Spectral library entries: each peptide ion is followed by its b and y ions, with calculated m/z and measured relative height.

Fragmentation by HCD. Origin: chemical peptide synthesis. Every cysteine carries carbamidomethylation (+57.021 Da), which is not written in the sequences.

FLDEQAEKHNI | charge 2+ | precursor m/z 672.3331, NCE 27
246.145 (rel. int. 20.0) "y2"
261.160 (rel. int. 43.5) "b2"
376.187 (rel. int. 32.8) "b3"
383.204 (rel. int. 26.3) "y3"
484.743 (rel. int. 29.4) "y8²⁺"
505.229 (rel. int. 13.0) "b4"
511.299 (rel. int. 28.8) "y4"
542.257 (rel. int. 76.0) "y9²⁺"
549.764 (rel. int. 21.2) "b9²⁺"
598.799 (rel. int. 31.8) "y10²⁺"
606.786 (rel. int. 91.5) "b10²⁺"
640.341 (rel. int. 18.3) "y5"
711.378 (rel. int. 48.4) "y6"
839.437 (rel. int. 26.3) "y7"
968.480 (rel. int. 27.6) "y8"
1083.506 (rel. int. 100.0) "y9"

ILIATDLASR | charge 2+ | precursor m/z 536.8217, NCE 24
175.119 (rel. int. 4.7) "y1"
227.175 (rel. int. 67.3) "b2"
340.259 (rel. int. 13.4) "b3"
411.297 (rel. int. 5.5) "b4"
423.738 (rel. int. 14.2) "y8²⁺"
446.272 (rel. int. 4.5) "y4"
480.280 (rel. int. 4.3) "y9²⁺"
561.299 (rel. int. 7.5) "y5"
662.347 (rel. int. 31.2) "y6"
733.384 (rel. int. 62.4) "y7"
846.468 (rel. int. 100.0) "y8"
959.552 (rel. int. 5.4) "y9"

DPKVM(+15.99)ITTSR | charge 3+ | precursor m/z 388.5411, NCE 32
175.119 (rel. int. 53.6) "y1"
213.087 (rel. int. 2.6) "b2"
232.627 (rel. int. 1.4) "y4²⁺"
262.151 (rel. int. 40.5) "y2"
294.147 (rel. int. 9.3) "b5²⁺"
341.182 (rel. int. 7.9) "b3"
363.199 (rel. int. 100.0) "y3"
440.250 (rel. int. 25.1) "b4"
464.246 (rel. int. 92.7) "y4"
476.268 (rel. int. 13.0) "y8²⁺"
524.795 (rel. int. 7.5) "y9²⁺"
577.330 (rel. int. 21.9) "y5"
587.286 (rel. int. 17.5) "b5"
700.370 (rel. int. 1.9) "b6"
724.366 (rel. int. 3.7) "y6"
823.434 (rel. int. 4.9) "y7"

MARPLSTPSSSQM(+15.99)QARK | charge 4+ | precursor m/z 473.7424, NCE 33
147.113 (rel. int. 26.1) "y1"
285.165 (rel. int. 6.4) "b5²⁺"
359.186 (rel. int. 17.6) "b3"
374.251 (rel. int. 13.1) "y3"
379.189 (rel. int. 39.9) "y10³⁺"
389.205 (rel. int. 5.9) "y6²⁺"
432.721 (rel. int. 13.3) "y7²⁺"
456.239 (rel. int. 13.3) "b4"
476.237 (rel. int. 30.1) "y8²⁺"
502.310 (rel. int. 16.0) "y4"
519.753 (rel. int. 56.2) "y9²⁺"
568.280 (rel. int. 100.0) "y10²⁺"
569.323 (rel. int. 31.1) "b5"
587.641 (rel. int. 9.0) "y16³⁺"
649.345 (rel. int. 20.9) "y5"
656.355 (rel. int. 42.1) "b6"
757.403 (rel. int. 23.1) "b7"
777.404 (rel. int. 6.8) "y6"
864.436 (rel. int. 11.5) "y7"
951.468 (rel. int. 11.8) "y8"
1038.500 (rel. int. 12.3) "y9"

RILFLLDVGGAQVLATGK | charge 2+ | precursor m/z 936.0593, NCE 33
147.113 (rel. int. 28.6) "y1"
204.134 (rel. int. 51.1) "y2"
270.192 (rel. int. 4.1) "b2"
305.182 (rel. int. 75.8) "y3"
376.219 (rel. int. 50.9) "y4"
383.277 (rel. int. 7.4) "b3"
451.259 (rel. int. 3.2) "y10²⁺"
489.303 (rel. int. 36.6) "y5"
514.319 (rel. int. 16.1) "b9²⁺"
530.345 (rel. int. 5.5) "b4"
542.829 (rel. int. 36.3) "b10²⁺"
578.348 (rel. int. 25.3) "b11²⁺"
588.372 (rel. int. 13.2) "y6"
642.377 (rel. int. 39.9) "b12²⁺"
643.429 (rel. int. 16.0) "b5"
691.911 (rel. int. 40.4) "b13²⁺"
716.430 (rel. int. 6.0) "y7"
748.453 (rel. int. 4.2) "b14²⁺"
756.513 (rel. int. 23.0) "b6"
871.540 (rel. int. 100.0) "b7"
901.510 (rel. int. 13.8) "y10"
970.608 (rel. int. 33.5) "b8"
1000.579 (rel. int. 20.2) "y11"
1027.630 (rel. int. 13.9) "b9"
1084.651 (rel. int. 21.1) "b10"
1115.605 (rel. int. 7.1) "y12"
1155.688 (rel. int. 30.8) "b11"
1228.690 (rel. int. 5.8) "y13"
1283.747 (rel. int. 52.2) "b12"
1382.815 (rel. int. 37.5) "b13"
1495.900 (rel. int. 30.5) "b14"
1566.937 (rel. int. 25.8) "b15"
1667.984 (rel. int. 10.9) "b16"
1725.006 (rel. int. 4.1) "b17"

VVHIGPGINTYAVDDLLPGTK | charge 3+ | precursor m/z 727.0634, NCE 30
147.113 (rel. int. 3.0) "y1"
305.182 (rel. int. 3.0) "y3"
336.203 (rel. int. 8.8) "b3"
402.235 (rel. int. 100.0) "y4"
444.259 (rel. int. 4.9) "b9²⁺"
449.287 (rel. int. 6.3) "b4"
494.782 (rel. int. 19.2) "b10²⁺"
506.309 (rel. int. 5.1) "b5"
515.319 (rel. int. 15.6) "y5"
576.314 (rel. int. 5.2) "b11²⁺"
611.833 (rel. int. 10.7) "b12²⁺"
628.403 (rel. int. 8.4) "y6"
660.383 (rel. int. 8.6) "b7"
661.367 (rel. int. 4.5) "b13²⁺"
718.880 (rel. int. 3.8) "b14²⁺"
743.430 (rel. int. 15.0) "y7"
773.467 (rel. int. 14.1) "b8"
776.394 (rel. int. 8.7) "b15²⁺"
858.457 (rel. int. 57.0) "y8"
887.510 (rel. int. 10.8) "b9"
957.525 (rel. int. 44.4) "y9"
988.557 (rel. int. 13.8) "b10"
1028.562 (rel. int. 49.3) "y10"
1151.621 (rel. int. 6.3) "b11"
1191.626 (rel. int. 11.9) "y11"
1222.658 (rel. int. 10.8) "b12"

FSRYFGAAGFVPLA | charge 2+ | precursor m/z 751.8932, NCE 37
203.139 (rel. int. 30.3) "y2"
300.192 (rel. int. 100.0) "y3"
391.209 (rel. int. 6.9) "b3"
399.260 (rel. int. 4.4) "y4"
415.203 (rel. int. 2.0) "b7²⁺"
479.233 (rel. int. 2.6) "b9²⁺"
554.272 (rel. int. 1.9) "b4"
701.341 (rel. int. 2.2) "b5"
758.362 (rel. int. 3.4) "b6"
829.399 (rel. int. 7.4) "b7"
900.436 (rel. int. 6.0) "b8"
957.458 (rel. int. 48.6) "b9"
1104.526 (rel. int. 59.4) "b10"
1203.595 (rel. int. 22.8) "b11"

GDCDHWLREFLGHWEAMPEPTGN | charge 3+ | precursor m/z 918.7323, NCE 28
133.061 (rel. int. 17.3) "y1"
173.056 (rel. int. 19.5) "b2"
190.082 (rel. int. 17.0) "y2"
291.130 (rel. int. 12.7) "y3"
388.183 (rel. int. 100.0) "y4"
585.172 (rel. int. 4.7) "b5"
614.278 (rel. int. 18.1) "y6"
812.360 (rel. int. 23.7) "b13²⁺"
905.399 (rel. int. 16.3) "b14²⁺"
969.921 (rel. int. 40.3) "b15²⁺"
992.473 (rel. int. 7.9) "y17²⁺"
1005.439 (rel. int. 75.1) "b16²⁺"
1070.959 (rel. int. 52.9) "b17²⁺"
1119.486 (rel. int. 7.2) "b18²⁺"
1184.007 (rel. int. 37.0) "b19²⁺"
1429.632 (rel. int. 6.8) "b11"